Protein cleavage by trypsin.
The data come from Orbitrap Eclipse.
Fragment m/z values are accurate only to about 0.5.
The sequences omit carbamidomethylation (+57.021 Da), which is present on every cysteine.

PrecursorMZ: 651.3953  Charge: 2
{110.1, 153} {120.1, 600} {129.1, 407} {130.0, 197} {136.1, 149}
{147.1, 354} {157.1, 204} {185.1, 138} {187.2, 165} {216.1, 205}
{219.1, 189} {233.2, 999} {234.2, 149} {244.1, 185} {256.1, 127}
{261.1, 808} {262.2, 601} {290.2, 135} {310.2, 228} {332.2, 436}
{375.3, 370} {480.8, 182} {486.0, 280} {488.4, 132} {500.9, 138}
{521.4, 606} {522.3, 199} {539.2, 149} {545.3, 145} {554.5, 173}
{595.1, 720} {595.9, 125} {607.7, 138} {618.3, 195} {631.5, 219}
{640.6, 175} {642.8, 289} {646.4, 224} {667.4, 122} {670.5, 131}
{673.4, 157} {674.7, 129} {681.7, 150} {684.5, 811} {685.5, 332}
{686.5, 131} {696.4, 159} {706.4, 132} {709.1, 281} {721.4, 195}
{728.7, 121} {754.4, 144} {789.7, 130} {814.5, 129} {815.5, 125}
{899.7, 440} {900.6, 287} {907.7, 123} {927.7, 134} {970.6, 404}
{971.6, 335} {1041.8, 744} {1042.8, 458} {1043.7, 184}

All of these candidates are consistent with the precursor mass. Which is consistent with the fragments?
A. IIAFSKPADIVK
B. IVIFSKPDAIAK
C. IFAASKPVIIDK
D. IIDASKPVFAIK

C, peptide IFAASKPVIIDK. Matching b and y ions: 4 for A, 7 for B, 16 for C and 8 for D.

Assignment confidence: 0.99
Annotation:
120.1,imm. F
129.1,y1-H2O
147.1,y1
233.2,a2
261.1,b2
262.2,y2
332.2,b3
375.3,y3
486.0,y9(2+)
488.4,y4
521.4,y10(2+)
595.1,y11(2+)
618.3,b6
667.4,y6-NH3
684.5,y6
685.5,y6 13C
814.5,b8
899.7,y8
900.6,y8 13C
927.7,b9
970.6,y9
1041.8,y10
1042.8,y10 13C